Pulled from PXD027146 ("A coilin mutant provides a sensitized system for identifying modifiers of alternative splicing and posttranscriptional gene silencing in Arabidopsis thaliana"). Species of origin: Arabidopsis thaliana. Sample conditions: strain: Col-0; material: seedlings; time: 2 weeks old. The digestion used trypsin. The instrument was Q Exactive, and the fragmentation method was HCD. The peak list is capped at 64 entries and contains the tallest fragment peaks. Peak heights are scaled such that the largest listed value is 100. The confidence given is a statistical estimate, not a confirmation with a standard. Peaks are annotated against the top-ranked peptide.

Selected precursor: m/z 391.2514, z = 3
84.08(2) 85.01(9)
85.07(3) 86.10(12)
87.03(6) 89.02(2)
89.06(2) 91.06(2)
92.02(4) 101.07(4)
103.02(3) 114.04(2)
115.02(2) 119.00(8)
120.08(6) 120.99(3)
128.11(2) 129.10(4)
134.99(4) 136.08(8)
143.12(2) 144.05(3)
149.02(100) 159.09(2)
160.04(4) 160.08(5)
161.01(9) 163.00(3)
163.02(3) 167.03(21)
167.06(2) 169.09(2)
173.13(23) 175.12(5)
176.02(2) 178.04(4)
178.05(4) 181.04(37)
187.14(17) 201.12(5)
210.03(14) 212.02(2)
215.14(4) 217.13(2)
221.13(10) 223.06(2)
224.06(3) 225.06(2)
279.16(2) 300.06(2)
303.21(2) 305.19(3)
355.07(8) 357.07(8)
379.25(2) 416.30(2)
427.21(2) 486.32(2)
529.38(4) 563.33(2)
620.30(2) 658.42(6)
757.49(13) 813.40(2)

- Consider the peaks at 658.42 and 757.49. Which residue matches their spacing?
  The gap amounts to 99.07; the matching residue is valine (V) at residue mass 99.07.

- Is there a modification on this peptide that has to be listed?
  No, none.

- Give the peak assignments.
  - y1, 175.12
- y2, 303.21
- y3, 416.30
- y4, 529.38
- y5, 658.42
- y6, 757.49
- y6++, 379.25
- y8++, 486.32
- b2, 201.12
- a2, 173.13
- K-NH3 immonium, 84.08
- L/I immonium, 86.10

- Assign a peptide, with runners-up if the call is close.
  - TVTIVELIKR 0.99

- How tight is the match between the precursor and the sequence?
  A theoretical m/z of 391.2518 puts the error at -1.1 ppm.

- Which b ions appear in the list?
  b2.

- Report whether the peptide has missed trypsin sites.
  The chain stayed uncut after K9, which makes 1.

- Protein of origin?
  DNA/RNA-binding protein Alba-like domain-containing protein (AN1_LOCUS6637, A0A654EPD5), residues 60 to 69; the same sequence is also encoded elsewhere (other genes: 2).